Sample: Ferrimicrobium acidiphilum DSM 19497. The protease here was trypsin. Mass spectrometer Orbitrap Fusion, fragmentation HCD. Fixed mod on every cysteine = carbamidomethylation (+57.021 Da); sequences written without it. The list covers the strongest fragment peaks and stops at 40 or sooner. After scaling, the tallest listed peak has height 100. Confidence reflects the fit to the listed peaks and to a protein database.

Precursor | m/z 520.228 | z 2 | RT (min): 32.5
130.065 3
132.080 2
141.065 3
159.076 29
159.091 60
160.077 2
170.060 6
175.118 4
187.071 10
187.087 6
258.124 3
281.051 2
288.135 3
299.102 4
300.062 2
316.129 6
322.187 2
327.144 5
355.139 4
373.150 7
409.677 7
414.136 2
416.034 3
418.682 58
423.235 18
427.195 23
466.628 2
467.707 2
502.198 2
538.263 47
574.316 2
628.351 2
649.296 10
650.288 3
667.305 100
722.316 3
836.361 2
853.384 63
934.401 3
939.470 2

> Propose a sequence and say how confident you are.
DAWEDTFR - confident, 99%

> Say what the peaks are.
159.076 a2
159.091 imm. W
160.077 a2 isotope
175.118 y1
187.071 b2
258.124 internal AW
288.135 internal WE-CO
316.129 internal WE
322.187 y2
355.139 b3-H2O
373.150 b3
418.682 y6-NH3(2+)
423.235 y3
427.195 y6(2+)
502.198 b4
538.263 y4
649.296 y5-H2O
667.305 y5
836.361 y6-NH3
853.384 y6

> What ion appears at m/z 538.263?
m/z 538.263 is due to y4, that is, the last 4 residues (DTFR), charge 1+.

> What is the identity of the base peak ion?
Ion y5 is the peak at m/z 667.305: the last 5 residues (EDTFR), charge 1+.

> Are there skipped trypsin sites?
No missed sites.